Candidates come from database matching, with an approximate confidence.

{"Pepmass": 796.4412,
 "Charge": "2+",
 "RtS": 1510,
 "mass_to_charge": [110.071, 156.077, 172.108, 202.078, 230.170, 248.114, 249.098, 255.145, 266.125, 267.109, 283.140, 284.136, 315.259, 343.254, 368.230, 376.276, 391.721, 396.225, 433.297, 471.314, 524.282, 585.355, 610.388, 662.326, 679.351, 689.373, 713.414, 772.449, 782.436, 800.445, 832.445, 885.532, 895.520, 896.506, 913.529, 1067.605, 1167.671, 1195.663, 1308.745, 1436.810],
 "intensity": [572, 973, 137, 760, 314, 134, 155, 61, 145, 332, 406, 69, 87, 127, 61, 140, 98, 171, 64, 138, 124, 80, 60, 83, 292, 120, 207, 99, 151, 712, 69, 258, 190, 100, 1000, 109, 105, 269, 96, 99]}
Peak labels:
156.08	y1 +H
284.14	y2 +Q
679.35	y6
343.25	b1 +[TMT6plex]-I
471.31	b2 +Q
585.36	b3 +N
713.41	b4 +Q
800.45	b5 +S
913.53	b6 +L
1067.61	b8 +PG
1195.66	b9 +Q
1308.75	b10 +L
1436.81	b11 +Q
266.13	y2-H2O
267.11	y2-NH3
662.33	y6-NH3
782.44	b5-H2O
895.52	b6-H2O
896.51	b6-NH3
315.26	a1
772.45	a5
885.53	a6
1167.67	a9
283.14	int. PGQ
396.23	int. LPGQ
524.28	int. PGQLQ
110.07	H immonium
230.17	intact tag
Putative peptide: [TMT6plex]-IQNQSLPGQLQH
Probability: 99%
Modifications: a TMT 6/10/11-plex tag on the N-terminus | Chemical formula: C66[13C]4H115N20[15N]O21 | Error: -0.2 ppm | Share of listed intensity explained: 80% | Protein: Fungal lipase-type domain-containing protein (EU348_22045, A0A411DTP2) | Measured neutral mass: 1590.868 Da | Termini: one end was not made by the enzyme

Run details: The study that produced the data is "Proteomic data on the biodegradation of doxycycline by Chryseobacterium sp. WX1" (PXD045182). The specimen is from Chryseobacterium sp. P567. The sample: strain: WX1; material: cells; time: 24 h; medium: doxycycline degradation medium. The protein sample was treated with trypsin for digestion. Acquisition details: instrument Orbitrap Exploris 480, fragmentation HCD.